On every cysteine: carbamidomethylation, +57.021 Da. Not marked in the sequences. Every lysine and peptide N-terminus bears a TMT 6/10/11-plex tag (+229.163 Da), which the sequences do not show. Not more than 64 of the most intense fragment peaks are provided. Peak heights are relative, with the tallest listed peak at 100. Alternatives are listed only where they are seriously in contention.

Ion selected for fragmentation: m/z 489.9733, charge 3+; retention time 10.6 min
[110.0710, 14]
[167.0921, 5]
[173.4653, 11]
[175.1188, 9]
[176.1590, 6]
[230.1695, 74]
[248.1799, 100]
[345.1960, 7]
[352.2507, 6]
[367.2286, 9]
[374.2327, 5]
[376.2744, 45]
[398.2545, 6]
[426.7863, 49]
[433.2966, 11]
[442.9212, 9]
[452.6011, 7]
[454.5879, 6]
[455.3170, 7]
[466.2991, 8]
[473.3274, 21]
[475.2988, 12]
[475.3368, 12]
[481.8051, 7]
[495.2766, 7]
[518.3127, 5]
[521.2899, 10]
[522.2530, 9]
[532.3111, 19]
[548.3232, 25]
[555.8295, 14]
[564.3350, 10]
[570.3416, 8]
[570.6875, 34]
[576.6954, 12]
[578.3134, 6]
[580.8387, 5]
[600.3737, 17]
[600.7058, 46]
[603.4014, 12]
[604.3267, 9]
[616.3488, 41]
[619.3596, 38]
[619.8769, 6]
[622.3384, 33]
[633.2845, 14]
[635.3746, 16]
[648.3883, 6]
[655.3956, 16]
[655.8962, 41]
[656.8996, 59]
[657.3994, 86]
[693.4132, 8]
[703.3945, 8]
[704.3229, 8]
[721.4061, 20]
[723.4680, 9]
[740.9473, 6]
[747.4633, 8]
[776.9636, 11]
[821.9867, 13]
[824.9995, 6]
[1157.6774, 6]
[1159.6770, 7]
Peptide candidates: none found
Measured neutral mass: 1466.898 Da

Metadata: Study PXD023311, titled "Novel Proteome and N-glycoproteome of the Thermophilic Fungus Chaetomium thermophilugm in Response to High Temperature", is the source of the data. The biological source of the sample is Thermochaetoides thermophila. Sample details: strain: CGMCC 3.17990; material: mycelium; medium: CCM medium; time: 3 days growth; temperature: 30, 50 and 55 °C mixed in one TMT set; fraction: 12. Peptides were generated by digestion with trypsin. Peptides were fragmented with HCD and the spectra were recorded on Q Exactive Plus.